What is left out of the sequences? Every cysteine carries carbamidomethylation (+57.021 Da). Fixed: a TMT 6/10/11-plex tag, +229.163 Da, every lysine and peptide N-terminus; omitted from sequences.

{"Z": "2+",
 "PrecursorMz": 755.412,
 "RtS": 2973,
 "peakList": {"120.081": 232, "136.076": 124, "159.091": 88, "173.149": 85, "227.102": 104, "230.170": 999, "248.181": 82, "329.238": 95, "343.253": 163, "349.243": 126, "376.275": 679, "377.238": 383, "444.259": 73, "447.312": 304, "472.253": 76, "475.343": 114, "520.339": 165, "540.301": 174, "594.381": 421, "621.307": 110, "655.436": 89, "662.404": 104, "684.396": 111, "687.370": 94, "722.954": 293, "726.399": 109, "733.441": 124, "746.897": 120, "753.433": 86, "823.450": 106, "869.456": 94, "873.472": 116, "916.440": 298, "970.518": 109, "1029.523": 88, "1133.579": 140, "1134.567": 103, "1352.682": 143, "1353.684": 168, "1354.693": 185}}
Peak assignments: y1+ (376.275); y2+ (447.312); y3+ (594.381); y5+ (823.450); y6+ (970.518); y7+ (1133.579); b1+ (377.238); b2+ (540.301); b3+ (687.370); b5+ (916.440); a1+ (349.243); precursor-NH3++ (746.897); imm. F (120.081); imm. Y (136.076); cleaved tag (230.170)
Putative peptide: FYFNDFAK (confidence 99%)
Modifications: only the fixed ones
Backbone bonds with an ion: 6 of 7
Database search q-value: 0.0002
Species: Oceanidesulfovibrio marinus

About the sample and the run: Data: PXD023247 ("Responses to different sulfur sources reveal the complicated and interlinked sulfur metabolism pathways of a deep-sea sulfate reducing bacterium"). The material is from Oceanidesulfovibrio marinus. Recorded for this sample: run type: fraction series; strain: CS1; material: cells. Digestion of the proteins employed trypsin. The instrument in this experiment was Q Exactive Plus; ions were fragmented by HCD.